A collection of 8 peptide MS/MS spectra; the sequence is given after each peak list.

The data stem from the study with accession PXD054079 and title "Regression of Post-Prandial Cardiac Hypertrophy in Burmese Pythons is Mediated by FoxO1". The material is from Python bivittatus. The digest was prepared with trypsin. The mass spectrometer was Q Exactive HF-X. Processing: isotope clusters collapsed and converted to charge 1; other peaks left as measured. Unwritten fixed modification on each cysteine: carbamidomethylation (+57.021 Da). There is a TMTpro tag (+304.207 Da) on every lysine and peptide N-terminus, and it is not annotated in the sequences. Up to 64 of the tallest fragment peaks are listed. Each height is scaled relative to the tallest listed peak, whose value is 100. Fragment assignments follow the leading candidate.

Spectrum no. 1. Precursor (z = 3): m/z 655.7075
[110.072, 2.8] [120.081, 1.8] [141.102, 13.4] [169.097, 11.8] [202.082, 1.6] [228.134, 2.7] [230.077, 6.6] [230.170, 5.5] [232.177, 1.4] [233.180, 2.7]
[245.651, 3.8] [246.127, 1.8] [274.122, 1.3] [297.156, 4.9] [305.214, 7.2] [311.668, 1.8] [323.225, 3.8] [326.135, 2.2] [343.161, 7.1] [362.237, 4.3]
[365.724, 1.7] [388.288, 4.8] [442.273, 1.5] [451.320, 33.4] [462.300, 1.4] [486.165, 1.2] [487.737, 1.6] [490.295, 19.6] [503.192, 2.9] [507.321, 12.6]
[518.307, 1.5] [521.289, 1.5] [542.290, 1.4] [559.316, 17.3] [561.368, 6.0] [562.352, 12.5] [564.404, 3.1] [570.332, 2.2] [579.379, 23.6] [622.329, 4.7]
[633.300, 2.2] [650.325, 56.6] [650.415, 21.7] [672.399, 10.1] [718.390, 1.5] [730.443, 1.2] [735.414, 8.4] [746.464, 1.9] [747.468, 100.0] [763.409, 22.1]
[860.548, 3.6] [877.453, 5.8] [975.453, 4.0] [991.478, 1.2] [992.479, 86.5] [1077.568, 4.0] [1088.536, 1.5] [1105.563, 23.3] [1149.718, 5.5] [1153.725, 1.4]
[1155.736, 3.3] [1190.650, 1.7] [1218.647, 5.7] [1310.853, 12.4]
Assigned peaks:
451.320,y1+ +K
579.379,y2+ +Q
650.415,y3+ +A
747.468,y4+ +P
860.548,y5+ +I
362.237,b1+ +G
490.295,b2+ +Q
650.325,b3+ +C
763.409,b4+ +I
877.453,b5+ +N
992.479,b6+ +D
1105.563,b7+ +L
1218.647,b8+ +I
561.368,y2-H2O+
562.352,y2-NH3+
730.443,y4-NH3+
365.724,y4-NH3++
633.300,b3-NH3+
975.453,b6-NH3+
1088.536,b7-NH3+
462.300,a2+
622.329,a3+
735.414,a4+
1077.568,a7+
1190.650,a8+
141.102,int PA-CO
169.097,int PA
202.082,int ND-CO
228.134,int IN
230.077,int ND
246.127,int CI-CO
274.122,int CI
297.156,int PAQ
343.161,int IND
503.192,int CIND
305.214,whole tag
Interpretation: GQCINDLIPAQK
Conf.: 99%
Modifications: only the fixed ones
Theoretical neutral mass: 1964.1010 Da

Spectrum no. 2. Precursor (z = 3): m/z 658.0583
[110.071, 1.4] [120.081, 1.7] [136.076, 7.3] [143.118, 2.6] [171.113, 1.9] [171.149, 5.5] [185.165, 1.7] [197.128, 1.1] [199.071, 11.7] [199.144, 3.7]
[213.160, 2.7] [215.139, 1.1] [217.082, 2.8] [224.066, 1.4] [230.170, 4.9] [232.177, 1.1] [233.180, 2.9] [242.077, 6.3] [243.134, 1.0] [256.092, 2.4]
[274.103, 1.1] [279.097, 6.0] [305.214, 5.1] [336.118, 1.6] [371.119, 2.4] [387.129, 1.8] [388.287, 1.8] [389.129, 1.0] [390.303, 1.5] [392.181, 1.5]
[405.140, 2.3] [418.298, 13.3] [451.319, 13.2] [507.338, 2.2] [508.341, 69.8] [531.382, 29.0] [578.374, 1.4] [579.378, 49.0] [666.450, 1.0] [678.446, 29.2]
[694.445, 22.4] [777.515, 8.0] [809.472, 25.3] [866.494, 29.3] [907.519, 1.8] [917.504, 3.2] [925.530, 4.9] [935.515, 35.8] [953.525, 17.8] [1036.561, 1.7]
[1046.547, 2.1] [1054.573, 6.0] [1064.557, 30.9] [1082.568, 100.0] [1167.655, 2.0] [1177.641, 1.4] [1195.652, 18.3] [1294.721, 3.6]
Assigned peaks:
451.319,y1+ +K
508.341,y2+ +G
579.378,y3+ +A
678.446,y4+ +V
777.515,y5+ +V
418.298,b1+ +L
531.382,b2+ +L
694.445,b3+ +Y
809.472,b4+ +D
866.494,b5+ +G
953.525,b6+ +S
1082.568,b7+ +E
1195.652,b8+ +I
1294.721,b9+ +V
935.515,b6-H2O+
1064.557,b7-H2O+
1177.641,b8-H2O+
390.303,a1+
666.450,a3+
925.530,a6+
1054.573,a7+
1167.655,a8+
143.118,int VA-CO
171.113,int VA
171.149,int VV-CO
185.165,int IV-CO
199.071,int SE-H2O
199.144,int VV
213.160,int IV
215.139,int EI-CO
217.082,int SE
243.134,int EI
256.092,int GSE-H2O
274.103,int GSE
279.097,int YD
336.118,int YDG
389.129,int DGSE
392.181,int LYD
136.076,immonium Y
305.214,whole tag
Interpretation: LLYDGSEIVVAGK
Conf.: 99%
Modifications: only the fixed ones
Theoretical neutral mass: 1971.1538 Da

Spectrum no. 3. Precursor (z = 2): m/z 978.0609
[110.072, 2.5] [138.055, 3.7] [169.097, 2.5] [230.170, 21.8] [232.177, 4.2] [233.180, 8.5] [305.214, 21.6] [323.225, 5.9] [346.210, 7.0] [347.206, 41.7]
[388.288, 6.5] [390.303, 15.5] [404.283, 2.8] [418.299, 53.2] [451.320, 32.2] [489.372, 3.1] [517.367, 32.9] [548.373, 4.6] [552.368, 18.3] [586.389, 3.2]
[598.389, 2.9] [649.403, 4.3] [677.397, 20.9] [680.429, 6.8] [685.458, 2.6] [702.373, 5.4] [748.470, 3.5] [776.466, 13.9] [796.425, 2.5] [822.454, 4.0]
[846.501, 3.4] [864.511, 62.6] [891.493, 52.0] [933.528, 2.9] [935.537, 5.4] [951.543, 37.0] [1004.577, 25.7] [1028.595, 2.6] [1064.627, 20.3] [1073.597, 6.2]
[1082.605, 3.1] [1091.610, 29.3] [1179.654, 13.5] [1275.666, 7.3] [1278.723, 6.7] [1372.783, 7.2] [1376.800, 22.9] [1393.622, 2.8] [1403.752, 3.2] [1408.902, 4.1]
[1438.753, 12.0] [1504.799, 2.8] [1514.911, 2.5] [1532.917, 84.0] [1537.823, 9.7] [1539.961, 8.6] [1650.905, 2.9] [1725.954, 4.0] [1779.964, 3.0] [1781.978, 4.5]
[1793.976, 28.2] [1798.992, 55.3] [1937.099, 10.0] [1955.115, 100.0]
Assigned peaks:
451.320,y1+ +K
552.368,y2+ +T
680.429,y3+ +Q
864.511,y5+ +PS
951.543,y6+ +S
1064.627,y7+ +I
1179.654,y8+ +D
1278.723,y9+ +V
1438.753,y10+ +C
1537.823,y11+ +V
418.299,b1+ +L
517.367,b2+ +V
677.397,b3+ +C
776.466,b4+ +V
891.493,b5+ +D
1004.577,b6+ +I
1091.610,b7+ +S
1403.752,b10+ +PSQ
1504.799,b11+ +T
846.501,y5-H2O+
933.528,y6-H2O+
1073.597,b7-H2O+
390.303,a1+
489.372,a2+
649.403,a3+
748.470,a4+
1955.115,precursor+
305.214,whole tag
Interpretation: LVCVDISPSQTK
Conf.: 99%
Modifications: only the fixed ones
Theoretical neutral mass: 1954.1054 Da

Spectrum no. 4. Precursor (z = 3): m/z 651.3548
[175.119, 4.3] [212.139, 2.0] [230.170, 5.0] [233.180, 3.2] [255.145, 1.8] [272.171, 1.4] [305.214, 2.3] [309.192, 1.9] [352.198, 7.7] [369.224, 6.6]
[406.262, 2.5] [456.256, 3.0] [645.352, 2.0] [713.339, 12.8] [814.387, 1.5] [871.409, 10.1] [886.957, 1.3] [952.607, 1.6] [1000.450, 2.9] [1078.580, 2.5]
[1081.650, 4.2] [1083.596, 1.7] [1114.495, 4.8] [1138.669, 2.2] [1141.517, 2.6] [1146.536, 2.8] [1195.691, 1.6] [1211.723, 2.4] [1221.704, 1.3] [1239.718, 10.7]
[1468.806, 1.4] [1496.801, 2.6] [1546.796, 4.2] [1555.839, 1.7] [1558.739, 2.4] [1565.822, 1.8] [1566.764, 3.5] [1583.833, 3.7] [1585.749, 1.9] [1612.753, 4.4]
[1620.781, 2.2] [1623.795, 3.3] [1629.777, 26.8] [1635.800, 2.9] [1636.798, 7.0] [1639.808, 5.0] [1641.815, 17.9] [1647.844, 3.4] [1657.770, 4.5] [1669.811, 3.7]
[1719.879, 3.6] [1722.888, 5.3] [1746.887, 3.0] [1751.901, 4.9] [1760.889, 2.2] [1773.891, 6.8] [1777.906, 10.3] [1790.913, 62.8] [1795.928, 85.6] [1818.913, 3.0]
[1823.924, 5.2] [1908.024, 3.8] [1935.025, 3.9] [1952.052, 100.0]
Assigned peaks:
175.119,y1+ +R
272.171,y2+ +P
369.224,y3+ +P
456.256,y4+ +S
713.339,y6+ +PC
814.387,y7+ +T
871.409,y8+ +G
1000.450,y9+ +E
1114.495,y10+ +N
1546.796,y11+ +K
406.262,b1+ +T
952.607,b3+ +KN
1081.650,b4+ +E
1138.669,b5+ +G
1239.718,b6+ +T
1496.801,b8+ +PC
1583.833,b9+ +S
255.145,y2-NH3+
352.198,y3-NH3+
1221.704,b6-H2O+
1565.822,b9-H2O+
1211.723,a6+
1468.806,a8+
1555.839,a9+
645.352,precursor-H2O+++
1952.052,precursor+
305.214,whole tag
Interpretation: TKNEGTPCSPPR
Conf.: 99%
Modifications: only the fixed ones
Theoretical neutral mass: 1951.0442 Da

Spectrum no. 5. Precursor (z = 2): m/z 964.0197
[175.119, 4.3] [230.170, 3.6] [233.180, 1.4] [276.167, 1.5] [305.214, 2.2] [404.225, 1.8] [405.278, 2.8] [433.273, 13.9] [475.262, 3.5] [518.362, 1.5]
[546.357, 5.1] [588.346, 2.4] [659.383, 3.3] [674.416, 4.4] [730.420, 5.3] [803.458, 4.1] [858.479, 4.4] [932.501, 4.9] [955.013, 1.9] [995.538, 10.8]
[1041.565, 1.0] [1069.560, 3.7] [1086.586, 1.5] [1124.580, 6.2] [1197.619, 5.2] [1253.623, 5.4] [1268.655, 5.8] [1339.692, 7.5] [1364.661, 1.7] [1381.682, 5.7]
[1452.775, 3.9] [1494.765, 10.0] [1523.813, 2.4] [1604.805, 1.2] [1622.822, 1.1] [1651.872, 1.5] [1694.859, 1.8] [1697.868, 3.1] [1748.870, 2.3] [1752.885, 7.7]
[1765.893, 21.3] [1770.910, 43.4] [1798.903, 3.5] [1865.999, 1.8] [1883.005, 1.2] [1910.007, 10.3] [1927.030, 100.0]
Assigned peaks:
175.119,y1+ +R
276.167,y2+ +T
404.225,y3+ +Q
475.262,y4+ +A
588.346,y5+ +L
659.383,y6+ +A
730.420,y7+ +A
858.479,y8+ +Q
995.538,y9+ +H
1124.580,y10+ +E
1253.623,y11+ +E
1381.682,y12+ +Q
1494.765,y13+ +L
433.273,b1+ +Q
546.357,b2+ +L
674.416,b3+ +Q
803.458,b4+ +E
932.501,b5+ +E
1069.560,b6+ +H
1197.619,b7+ +Q
1268.655,b8+ +A
1339.692,b9+ +A
1452.775,b10+ +L
1523.813,b11+ +A
1651.872,b12+ +Q
1364.661,y12-NH3+
405.278,a1+
518.362,a2+
1041.565,a6+
955.013,precursor-H2O++
1927.030,precursor+
305.214,whole tag
Interpretation: QLQEEHQAALAQTR
Conf.: 99%
Modifications: only the fixed ones
Theoretical neutral mass: 1926.0244 Da

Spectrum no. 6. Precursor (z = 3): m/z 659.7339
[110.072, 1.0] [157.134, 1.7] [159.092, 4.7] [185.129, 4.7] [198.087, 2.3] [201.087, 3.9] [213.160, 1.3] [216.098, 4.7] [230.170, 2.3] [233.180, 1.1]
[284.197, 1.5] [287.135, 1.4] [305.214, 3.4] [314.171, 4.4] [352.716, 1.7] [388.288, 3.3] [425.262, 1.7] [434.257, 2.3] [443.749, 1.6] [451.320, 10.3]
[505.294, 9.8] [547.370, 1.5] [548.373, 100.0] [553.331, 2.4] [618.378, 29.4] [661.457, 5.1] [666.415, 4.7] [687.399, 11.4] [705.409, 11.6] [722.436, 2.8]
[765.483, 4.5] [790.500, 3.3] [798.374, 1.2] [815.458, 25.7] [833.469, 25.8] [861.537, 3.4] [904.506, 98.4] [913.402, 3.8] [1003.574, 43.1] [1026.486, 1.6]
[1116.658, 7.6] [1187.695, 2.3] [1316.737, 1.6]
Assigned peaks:
451.320,y1+ +K
548.373,y2+ +P
661.457,y3+ +I
790.500,y4+ +E
861.537,y5+ +A
434.257,b1+ +E
505.294,b2+ +A
618.378,b3+ +L
705.409,b4+ +S
833.469,b5+ +Q
904.506,b6+ +A
1003.574,b7+ +V
1116.658,b8+ +L
1187.695,b9+ +A
1316.737,b10+ +E
687.399,b4-H2O+
815.458,b5-H2O+
157.134,int AL-CO
185.129,int AL
198.087,int SQ-H2O
201.087,int AE
213.160,int VL
216.098,int SQ
284.197,int AVL
287.135,int SQA
314.171,int LAE
305.214,whole tag
Interpretation: EALSQAVLAEIPK
Conf.: 99%
Modifications: only the fixed ones
Theoretical neutral mass: 1976.1803 Da

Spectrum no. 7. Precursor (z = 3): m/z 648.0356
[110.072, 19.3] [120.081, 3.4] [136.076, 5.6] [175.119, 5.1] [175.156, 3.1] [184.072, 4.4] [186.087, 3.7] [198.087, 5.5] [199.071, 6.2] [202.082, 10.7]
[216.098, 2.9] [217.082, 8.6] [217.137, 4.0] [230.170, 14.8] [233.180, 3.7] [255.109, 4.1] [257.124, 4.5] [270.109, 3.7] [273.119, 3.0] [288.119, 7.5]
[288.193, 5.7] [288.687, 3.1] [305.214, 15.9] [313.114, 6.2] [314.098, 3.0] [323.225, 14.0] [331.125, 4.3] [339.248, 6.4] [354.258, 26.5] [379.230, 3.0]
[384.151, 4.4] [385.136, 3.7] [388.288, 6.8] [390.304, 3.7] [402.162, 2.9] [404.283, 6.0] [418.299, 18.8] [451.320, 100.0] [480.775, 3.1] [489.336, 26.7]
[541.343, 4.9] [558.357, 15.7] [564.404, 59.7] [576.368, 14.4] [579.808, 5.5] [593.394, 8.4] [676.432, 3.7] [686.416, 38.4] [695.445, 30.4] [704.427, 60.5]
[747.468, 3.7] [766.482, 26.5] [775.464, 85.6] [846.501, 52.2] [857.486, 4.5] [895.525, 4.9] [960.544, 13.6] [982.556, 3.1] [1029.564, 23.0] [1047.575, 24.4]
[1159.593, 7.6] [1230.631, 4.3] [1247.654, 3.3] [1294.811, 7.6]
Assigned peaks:
451.320,y1+ +K
564.404,y2+ +I
695.445,y3+ +M
766.482,y4+ +A
895.525,y5+ +E
982.556,y6+ +S
418.299,b1+ +L
489.336,b2+ +A
576.368,b3+ +S
704.427,b4+ +Q
775.464,b5+ +A
846.501,b6+ +A
960.544,b7+ +N
1047.575,b8+ +S
1247.654,b10+ +EA
558.357,b3-H2O+
686.416,b4-H2O+
1029.564,b8-H2O+
1159.593,b9-NH3+
1230.631,b10-NH3+
390.304,a1+
676.432,a4+
747.468,a5+
184.072,int NS-H2O
186.087,int AN
198.087,int SQ-H2O
199.071,int SE-H2O
202.082,int NS
216.098,int SQ
217.082,int SE
255.109,int ANS-H2O
257.124,int AAN
270.109,int SEA-H2O
273.119,int ANS
288.119,int SEA
313.114,int NSE-H2O
331.125,int NSE
402.162,int ANSE
305.214,whole tag
Interpretation: LASQAANSEAMIK
Conf.: 99%
Modifications: only the fixed ones
Theoretical neutral mass: 1941.0850 Da

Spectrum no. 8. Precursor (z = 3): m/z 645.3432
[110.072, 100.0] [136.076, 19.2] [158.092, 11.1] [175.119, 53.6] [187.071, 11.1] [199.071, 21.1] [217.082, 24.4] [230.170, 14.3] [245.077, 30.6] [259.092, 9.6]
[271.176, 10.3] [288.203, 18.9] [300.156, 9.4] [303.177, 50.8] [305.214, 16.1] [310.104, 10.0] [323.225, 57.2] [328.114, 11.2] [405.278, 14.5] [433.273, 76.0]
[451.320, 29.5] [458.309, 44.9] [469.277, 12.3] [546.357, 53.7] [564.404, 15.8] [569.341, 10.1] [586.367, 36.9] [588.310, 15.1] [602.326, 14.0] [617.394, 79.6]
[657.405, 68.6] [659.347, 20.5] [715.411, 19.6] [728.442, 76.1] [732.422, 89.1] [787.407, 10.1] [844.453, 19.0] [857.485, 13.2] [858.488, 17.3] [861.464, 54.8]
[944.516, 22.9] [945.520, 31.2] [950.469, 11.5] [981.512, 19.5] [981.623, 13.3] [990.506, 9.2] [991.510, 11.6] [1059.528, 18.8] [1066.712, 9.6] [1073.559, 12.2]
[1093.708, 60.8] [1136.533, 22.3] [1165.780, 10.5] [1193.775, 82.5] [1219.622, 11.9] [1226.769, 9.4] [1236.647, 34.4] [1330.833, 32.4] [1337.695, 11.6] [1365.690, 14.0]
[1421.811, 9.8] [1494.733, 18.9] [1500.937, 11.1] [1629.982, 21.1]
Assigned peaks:
175.119,y1+ +R
288.203,y2+ +L
458.309,y4+ +GL
586.367,y5+ +Q
657.405,y6+ +A
728.442,y7+ +A
857.485,y8+ +E
944.516,y9+ +S
1073.559,y10+ +E
433.273,b1+ +Q
546.357,b2+ +L
617.394,b3+ +A
732.422,b4+ +D
861.464,b5+ +E
990.506,b6+ +E
158.092,y1-NH3+
271.176,y2-NH3+
569.341,y5-NH3+
1059.528,b7-H2O+
405.278,a1+
187.071,int AD
199.071,int ES-H2O
217.082,int ES
245.077,int DE
259.092,int EE
300.156,int LAD
305.214,whole tag
Interpretation: QLADEESEAAQGLLR
Conf.: 99%
Modifications: only the fixed ones
Theoretical neutral mass: 1933.0077 Da